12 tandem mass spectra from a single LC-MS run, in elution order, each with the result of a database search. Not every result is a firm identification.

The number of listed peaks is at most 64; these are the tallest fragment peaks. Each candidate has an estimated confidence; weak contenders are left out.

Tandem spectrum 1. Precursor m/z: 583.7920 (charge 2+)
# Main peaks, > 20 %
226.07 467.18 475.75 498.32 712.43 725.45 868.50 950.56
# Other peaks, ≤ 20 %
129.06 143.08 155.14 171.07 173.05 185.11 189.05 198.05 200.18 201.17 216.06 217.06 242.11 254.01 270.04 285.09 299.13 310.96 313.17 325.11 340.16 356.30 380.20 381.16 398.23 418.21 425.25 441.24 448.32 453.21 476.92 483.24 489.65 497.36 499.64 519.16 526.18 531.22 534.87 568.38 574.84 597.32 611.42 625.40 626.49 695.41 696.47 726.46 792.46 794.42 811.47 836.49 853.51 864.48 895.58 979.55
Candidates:
#1 SEPQNLGGAAGR[Label:13C(6)15N(4)], 99%
Calculated monoisotopic mass: 1165.5715 Da
Measured neutral mass: 1165.569 Da
What each peak is:
m/z 185.11: y1
m/z 189.05: a2
m/z 217.06: b2
m/z 242.11: y2
m/z 313.17: y3
m/z 425.25: b4-NH3
m/z 441.24: y5
m/z 475.75: y10^2
m/z 498.32: y6
m/z 574.84: precursor-H2O^2
m/z 611.42: y7
m/z 725.45: y8
m/z 836.49: y9-NH3 or b9-H2O
m/z 853.51: y9
m/z 950.56: y10

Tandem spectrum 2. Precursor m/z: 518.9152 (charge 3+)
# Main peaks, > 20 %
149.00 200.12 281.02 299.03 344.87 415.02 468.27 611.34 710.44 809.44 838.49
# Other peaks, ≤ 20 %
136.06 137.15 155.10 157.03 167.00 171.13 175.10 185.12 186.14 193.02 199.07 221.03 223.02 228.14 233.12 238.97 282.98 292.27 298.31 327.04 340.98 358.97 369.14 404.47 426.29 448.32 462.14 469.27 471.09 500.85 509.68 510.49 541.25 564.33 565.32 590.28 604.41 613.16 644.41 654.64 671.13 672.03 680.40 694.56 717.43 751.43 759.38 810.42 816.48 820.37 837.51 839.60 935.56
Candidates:
#1 NVMEEGK[Label:13C(6)15N(2)]DFQPSR[Label:13C(6)15N(4)], 60%
Measured neutral mass: 1553.724 Da
What each peak is:
m/z 186.14: a2
m/z 327.04: b3-H2O
m/z 369.14: y3
m/z 448.32: y7^2
m/z 541.25: y9^2
m/z 644.41: y5
m/z 671.13: y11^2
m/z 759.38: y6

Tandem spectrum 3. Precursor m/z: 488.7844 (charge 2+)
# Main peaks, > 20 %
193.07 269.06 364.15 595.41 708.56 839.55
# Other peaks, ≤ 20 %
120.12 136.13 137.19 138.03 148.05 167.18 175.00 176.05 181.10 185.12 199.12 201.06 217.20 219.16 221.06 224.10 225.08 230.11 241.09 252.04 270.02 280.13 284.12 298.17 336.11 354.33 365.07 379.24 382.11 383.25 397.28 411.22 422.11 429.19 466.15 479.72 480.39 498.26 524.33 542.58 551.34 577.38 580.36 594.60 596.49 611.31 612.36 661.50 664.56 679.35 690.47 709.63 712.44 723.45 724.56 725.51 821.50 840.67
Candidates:
#1 HMLPTVLR[Label:13C(6)15N(4)], 99%
Calculated monoisotopic mass: 975.5563 Da
Measured neutral mass: 975.554 Da
What each peak is:
m/z 167.18: y1-H2O
m/z 185.12: y1
m/z 241.09: a2
m/z 269.06: b2
m/z 280.13: y2-H2O
m/z 298.17: y2
m/z 364.15: b3-H2O
m/z 365.07: b3-H2O+i
m/z 379.24: y3-H2O
m/z 382.11: b3
m/z 383.25: b3+i
m/z 397.28: y3
m/z 498.26: y4
m/z 577.38: y5-H2O
m/z 580.36: b5
m/z 595.41: y5
m/z 596.49: y5+i
m/z 679.35: b6
m/z 690.47: y6-H2O
m/z 708.56: y6
m/z 709.63: y6+i
m/z 821.50: y7-H2O
m/z 839.55: y7
m/z 840.67: y7+i

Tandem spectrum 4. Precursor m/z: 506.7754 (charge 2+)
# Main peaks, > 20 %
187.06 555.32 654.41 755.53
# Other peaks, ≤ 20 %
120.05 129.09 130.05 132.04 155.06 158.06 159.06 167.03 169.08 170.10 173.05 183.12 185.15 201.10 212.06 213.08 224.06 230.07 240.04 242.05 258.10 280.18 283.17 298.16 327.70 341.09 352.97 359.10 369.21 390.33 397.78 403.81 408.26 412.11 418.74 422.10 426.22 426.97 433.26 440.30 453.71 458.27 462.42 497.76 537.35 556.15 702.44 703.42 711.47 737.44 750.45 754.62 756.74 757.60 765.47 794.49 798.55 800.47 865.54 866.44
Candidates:
#1 AWTVEQLR[Label:13C(6)15N(4)], 99%
Calculated monoisotopic mass: 1011.5377 Da
Measured neutral mass: 1011.536 Da
What each peak is:
m/z 159.06: immonium W
m/z 185.15: y1
m/z 230.07: a2
m/z 258.10: b2
m/z 298.16: y2
m/z 341.09: b3-H2O
m/z 359.10: b3
m/z 426.22: y3
m/z 440.30: b4-H2O
m/z 497.76: precursor-H2O^2
m/z 537.35: y4-H2O
m/z 555.32: y4
m/z 556.15: y4+i
m/z 654.41: y5
m/z 737.44: y6-H2O
m/z 755.53: y6

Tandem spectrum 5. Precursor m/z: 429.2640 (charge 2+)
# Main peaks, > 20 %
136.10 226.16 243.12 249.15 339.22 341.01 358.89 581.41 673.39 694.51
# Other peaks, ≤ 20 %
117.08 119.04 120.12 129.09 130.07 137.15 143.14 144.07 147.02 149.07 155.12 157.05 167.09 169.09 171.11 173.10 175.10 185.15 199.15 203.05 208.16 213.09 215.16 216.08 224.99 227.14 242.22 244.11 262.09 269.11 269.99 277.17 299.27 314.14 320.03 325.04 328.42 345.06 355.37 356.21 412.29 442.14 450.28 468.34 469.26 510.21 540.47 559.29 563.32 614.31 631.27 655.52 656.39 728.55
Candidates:
#1 YLIEIAK[Label:13C(6)15N(2)], 99%
Calculated monoisotopic mass: 856.5150 Da
Measured neutral mass: 856.513 Da
What each peak is:
m/z 155.12: y1
m/z 208.16: y2-H2O
m/z 226.16: y2
m/z 249.15: a2
m/z 277.17: b2
m/z 339.22: y3
m/z 450.28: y4-H2O
m/z 468.34: y4
m/z 469.26: y4+i
m/z 563.32: y5-H2O
m/z 581.41: y5
m/z 614.31: b5-H2O
m/z 694.51: y6

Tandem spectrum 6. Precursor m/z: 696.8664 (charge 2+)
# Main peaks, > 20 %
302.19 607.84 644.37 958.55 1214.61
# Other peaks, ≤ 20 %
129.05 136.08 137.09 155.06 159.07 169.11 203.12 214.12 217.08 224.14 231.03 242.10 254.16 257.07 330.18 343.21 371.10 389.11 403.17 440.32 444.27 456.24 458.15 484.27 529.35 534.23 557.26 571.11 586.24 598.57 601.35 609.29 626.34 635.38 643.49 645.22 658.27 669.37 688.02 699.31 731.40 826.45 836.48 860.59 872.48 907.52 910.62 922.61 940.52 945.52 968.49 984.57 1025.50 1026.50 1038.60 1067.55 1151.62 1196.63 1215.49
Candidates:
#1 QILMASGSTTFTK[Label:13C(6)15N(2)], 98%
Calculated monoisotopic mass: 1391.7210 Da
Measured neutral mass: 1391.718 Da
What each peak is:
m/z 137.09: y1-H2O
m/z 155.06: y1
m/z 214.12: a2
m/z 224.14: b2-H2O
m/z 242.10: b2
m/z 403.17: y3
m/z 458.15: a4
m/z 529.35: a5
m/z 557.26: b5
m/z 626.34: b6-H2O
m/z 644.37: b6
m/z 645.22: b6+i
m/z 688.02: precursor-H2O^2
m/z 731.40: y7-H2O
m/z 836.48: y8
m/z 872.48: b9-NH3
m/z 907.52: y9
m/z 1038.60: y10
m/z 1151.62: y11

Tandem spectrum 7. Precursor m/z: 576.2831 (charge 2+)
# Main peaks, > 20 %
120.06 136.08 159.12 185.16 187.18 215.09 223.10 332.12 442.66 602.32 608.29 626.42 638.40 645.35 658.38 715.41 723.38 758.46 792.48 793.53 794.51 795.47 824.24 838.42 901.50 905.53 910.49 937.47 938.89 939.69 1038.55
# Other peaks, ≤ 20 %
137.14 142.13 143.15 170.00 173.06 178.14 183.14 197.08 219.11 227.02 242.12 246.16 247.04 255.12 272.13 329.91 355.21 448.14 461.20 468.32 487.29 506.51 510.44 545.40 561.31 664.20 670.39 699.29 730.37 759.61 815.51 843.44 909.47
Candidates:
#1 LTVDDFEFR[Label:13C(6)15N(4)], 99%
Calculated monoisotopic mass: 1150.5534 Da
Measured neutral mass: 1150.552 Da
What each peak is:
m/z 120.06: immonium F
m/z 185.16: y1
m/z 187.18: a2
m/z 197.08: b2-H2O
m/z 215.09: b2
m/z 332.12: y2
m/z 461.20: y3
m/z 608.29: y4
m/z 723.38: y5
m/z 838.42: y6
m/z 937.47: y7
m/z 1038.55: y8

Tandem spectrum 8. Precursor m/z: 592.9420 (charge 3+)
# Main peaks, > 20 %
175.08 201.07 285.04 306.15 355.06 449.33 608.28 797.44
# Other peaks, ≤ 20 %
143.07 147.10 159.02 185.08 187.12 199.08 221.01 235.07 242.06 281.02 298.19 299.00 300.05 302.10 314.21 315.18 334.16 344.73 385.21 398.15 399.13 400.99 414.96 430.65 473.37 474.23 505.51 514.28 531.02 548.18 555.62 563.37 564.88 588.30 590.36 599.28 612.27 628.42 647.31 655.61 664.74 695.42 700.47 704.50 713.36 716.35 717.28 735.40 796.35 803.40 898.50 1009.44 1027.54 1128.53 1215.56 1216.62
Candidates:
#1 FWDLSTETPHFTC[Carbamidomethyl]K[Label:13C(6)15N(2)], 99%
Calculated monoisotopic mass: 1775.8069 Da
Measured neutral mass: 1775.804 Da
What each peak is:
m/z 159.02: immonium W
m/z 298.19: y2-NH3
m/z 306.15: a2
m/z 315.18: y2
m/z 334.16: b2
m/z 449.33: b3
m/z 514.28: y8^2
m/z 563.37: y4
m/z 564.88: y9^2
m/z 664.74: y11^2
m/z 700.47: y5
m/z 713.36: y12-H2O^2
m/z 797.44: y6
m/z 898.50: y7
m/z 1027.54: y8
m/z 1128.53: y9
m/z 1215.56: y10
m/z 1216.62: y10+i

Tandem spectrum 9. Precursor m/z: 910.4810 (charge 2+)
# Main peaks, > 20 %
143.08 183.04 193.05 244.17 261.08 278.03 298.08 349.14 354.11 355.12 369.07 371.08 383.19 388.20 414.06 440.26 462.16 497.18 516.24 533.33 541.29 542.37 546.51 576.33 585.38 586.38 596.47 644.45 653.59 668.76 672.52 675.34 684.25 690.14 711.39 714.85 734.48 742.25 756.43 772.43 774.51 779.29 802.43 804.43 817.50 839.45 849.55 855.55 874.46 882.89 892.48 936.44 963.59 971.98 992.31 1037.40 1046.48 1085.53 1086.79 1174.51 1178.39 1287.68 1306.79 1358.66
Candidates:
#1 [Carbamidomethyl]-YGALALQEIFDGIQPK, 65%
Measured neutral mass: 1818.947 Da
What each peak is:
m/z 193.05: a1
m/z 244.17: y2
m/z 261.08: b2-NH3
m/z 278.03: b2
m/z 349.14: b3
m/z 354.11: y3-H2O
m/z 462.16: b4
m/z 533.33: b5
m/z 542.37: y5
m/z 644.45: y11^2
m/z 756.43: b7-H2O
m/z 774.51: b7
m/z 804.43: y7
m/z 1046.48: y9
m/z 1174.51: y10
m/z 1287.68: y11
m/z 1358.66: y12

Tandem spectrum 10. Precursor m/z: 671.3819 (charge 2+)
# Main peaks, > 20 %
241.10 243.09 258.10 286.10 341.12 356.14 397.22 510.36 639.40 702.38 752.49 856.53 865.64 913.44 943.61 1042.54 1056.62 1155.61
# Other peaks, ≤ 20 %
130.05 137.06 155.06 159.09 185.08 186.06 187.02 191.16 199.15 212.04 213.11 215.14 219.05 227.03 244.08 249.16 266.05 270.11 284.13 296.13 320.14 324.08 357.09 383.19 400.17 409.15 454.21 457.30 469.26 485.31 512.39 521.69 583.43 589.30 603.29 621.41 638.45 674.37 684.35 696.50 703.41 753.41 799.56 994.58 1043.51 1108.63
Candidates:
#1 WVLSC[Carbamidomethyl]LATLLR[Label:13C(6)15N(4)], 99%
Calculated monoisotopic mass: 1340.7514 Da
Measured neutral mass: 1340.749 Da
What each peak is:
m/z 185.08: y1
m/z 258.10: a2
m/z 286.10: b2
m/z 512.39: y4
m/z 583.43: y5
m/z 696.50: y6
m/z 856.53: y7
m/z 913.44: b8-H2O
m/z 943.61: y8
m/z 1056.62: y9
m/z 1155.61: y10

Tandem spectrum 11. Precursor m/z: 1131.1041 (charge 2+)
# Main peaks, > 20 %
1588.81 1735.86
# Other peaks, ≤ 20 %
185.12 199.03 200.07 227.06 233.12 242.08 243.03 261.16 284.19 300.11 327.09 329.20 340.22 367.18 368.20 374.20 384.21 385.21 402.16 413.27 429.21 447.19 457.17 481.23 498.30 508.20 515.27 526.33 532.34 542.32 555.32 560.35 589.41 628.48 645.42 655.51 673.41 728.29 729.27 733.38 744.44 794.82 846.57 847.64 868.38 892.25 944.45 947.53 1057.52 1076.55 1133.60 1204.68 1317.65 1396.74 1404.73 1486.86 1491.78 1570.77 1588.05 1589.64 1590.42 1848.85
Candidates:
#1 LGELLFPSSLAGETLGSFSGLR[Label:13C(6)15N(4)], 99%
Calculated monoisotopic mass: 2260.1979 Da
Measured neutral mass: 2260.194 Da
What each peak is:
m/z 185.12: y1
m/z 300.11: b3
m/z 385.21: a4
m/z 413.27: b4
m/z 498.30: a5
m/z 508.20: b5-H2O
m/z 526.33: b5
m/z 589.41: y5
m/z 645.42: a6
m/z 655.51: b6-H2O
m/z 673.41: b6
m/z 733.38: y7
m/z 846.57: y8
m/z 847.64: y8+i
m/z 868.38: y17^2
m/z 944.45: b9
m/z 947.53: y9
m/z 1057.52: b10
m/z 1076.55: y10
m/z 1133.60: y11
m/z 1204.68: y12
m/z 1317.65: y13
m/z 1404.73: y14
m/z 1491.78: y15
m/z 1570.77: y16-H2O
m/z 1588.81: y16
m/z 1589.64: y16+i
m/z 1735.86: y17
m/z 1848.85: y18

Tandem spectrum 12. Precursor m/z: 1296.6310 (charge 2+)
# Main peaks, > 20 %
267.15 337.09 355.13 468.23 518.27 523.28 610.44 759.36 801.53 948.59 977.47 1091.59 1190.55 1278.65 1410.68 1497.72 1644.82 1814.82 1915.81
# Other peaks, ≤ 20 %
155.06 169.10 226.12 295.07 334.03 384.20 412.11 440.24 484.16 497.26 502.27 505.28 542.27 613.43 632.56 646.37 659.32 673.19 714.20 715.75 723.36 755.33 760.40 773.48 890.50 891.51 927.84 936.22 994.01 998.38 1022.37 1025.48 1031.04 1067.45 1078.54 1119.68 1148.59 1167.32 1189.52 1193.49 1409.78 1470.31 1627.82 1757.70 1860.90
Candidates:
#1 FFEGPVTGIFSGYVNSMLQEYAK[Label:13C(6)15N(2)], 98%
Calculated monoisotopic mass: 2591.2498 Da
Measured neutral mass: 2591.247 Da
What each peak is:
m/z 155.06: y1
m/z 226.12: y2
m/z 267.15: a2
m/z 295.07: b2
m/z 518.27: y4
m/z 646.37: y5
m/z 659.32: b6-H2O
m/z 759.36: y6
m/z 890.50: y7
m/z 948.59: b9
m/z 977.47: y8
m/z 1078.54: b10-NH3
m/z 1091.59: y9
m/z 1190.55: y10
m/z 1410.68: y12
m/z 1497.72: y13
m/z 1627.82: y14-NH3
m/z 1644.82: y14
m/z 1814.82: y16
m/z 1915.81: y17

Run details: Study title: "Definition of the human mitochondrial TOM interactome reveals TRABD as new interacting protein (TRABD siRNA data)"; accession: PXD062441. Sampled organism(s): Homo sapiens. Recorded for this sample: strain: HEK293 Flp-In T-REx; material: whole cell lysate; medium: SILAC DMEM high glucose with 10% dialyzed FBS; time: 72 h after siRNA transfection; silac mix: TRABD siRNA versus non-targeting siRNA. Proteins were proteolysed with trypsin. Precursors were fragmented using HCD; instrument: Orbitrap Ascend. The fragment scans are low resolution (about ±0.5 m/z).